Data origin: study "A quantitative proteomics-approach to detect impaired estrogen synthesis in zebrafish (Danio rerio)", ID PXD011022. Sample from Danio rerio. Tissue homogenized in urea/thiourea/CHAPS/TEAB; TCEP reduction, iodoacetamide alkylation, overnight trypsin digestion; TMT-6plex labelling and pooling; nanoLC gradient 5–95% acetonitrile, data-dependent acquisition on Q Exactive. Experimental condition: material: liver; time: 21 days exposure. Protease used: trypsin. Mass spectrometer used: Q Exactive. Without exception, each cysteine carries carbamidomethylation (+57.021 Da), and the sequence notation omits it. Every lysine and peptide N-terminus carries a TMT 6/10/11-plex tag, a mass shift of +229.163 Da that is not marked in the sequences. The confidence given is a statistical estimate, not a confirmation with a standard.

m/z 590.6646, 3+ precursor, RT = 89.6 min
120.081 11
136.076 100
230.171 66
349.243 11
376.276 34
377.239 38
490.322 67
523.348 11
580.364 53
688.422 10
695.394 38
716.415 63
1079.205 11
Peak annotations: y1 at 376.276, y2 at 523.348, y3 at 580.364, y4 at 695.394, b1 at 377.239, b2 at 490.322, b4 at 716.415, a1 at 349.243, a4 at 688.422, imm. F at 120.081, imm. Y at 136.076, tag ion at 230.171
Best hit: FLPEVYPDGFK (very high, 99%)
Chemical formula: C81[13C]8H130N14[15N]2O21 | Calculated monoisotopic mass: 1768.9806 Da | Error: -4.8 ppm | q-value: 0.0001 | Protein's organism: Danio rerio | Order not shown by the fragments: P3-E4, V5-P7